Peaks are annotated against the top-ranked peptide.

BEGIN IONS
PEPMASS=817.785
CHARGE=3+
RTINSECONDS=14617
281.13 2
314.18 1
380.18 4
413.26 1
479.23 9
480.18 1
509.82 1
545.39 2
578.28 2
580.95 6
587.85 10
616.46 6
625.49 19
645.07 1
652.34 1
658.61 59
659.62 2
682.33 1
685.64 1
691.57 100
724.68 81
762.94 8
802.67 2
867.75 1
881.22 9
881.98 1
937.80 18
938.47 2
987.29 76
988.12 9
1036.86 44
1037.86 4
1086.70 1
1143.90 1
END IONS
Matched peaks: 691.57 (y6+), 987.29 (b15++), 1036.86 (b16++), 937.80 (b14++), 881.22 (b13++), 479.23 (y4+), 616.46 (b10++), 580.95 (b9++), 380.18 (y3+), 938.47 (y16++), 578.28 (y5+), 281.13 (y2+), 480.18 (y4+ isotope)
Assignment: [TMT6plex]-EAFQEALAAAGDK[TMT6plex]LVVVDF (prob. 90%)
Mods: a TMT 6/10/11-plex tag on the N-terminus and a TMT 6/10/11-plex tag on K13 | Formula: C107[13C]8H181N23[15N]2O33 | Matched intensity: 57% | Bonds covered: 8 of 18 | Neutral mass: 2450.333 Da | Peptide ends: one end was not made by the enzyme

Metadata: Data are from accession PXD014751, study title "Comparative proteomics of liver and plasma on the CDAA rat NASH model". Source organism: Rattus norvegicus. Sample conditions: strain: Han Wistar (RjHan:WI); time: 12 weeks on diet; diet: CDAA and CSAA animals mixed in one TMT plex. The protein sample was treated with trypsin for digestion. Mass spectrometer: Orbitrap Fusion Lumos. Fragmentation method: CID. Fragment tolerance: 0.5 m/z.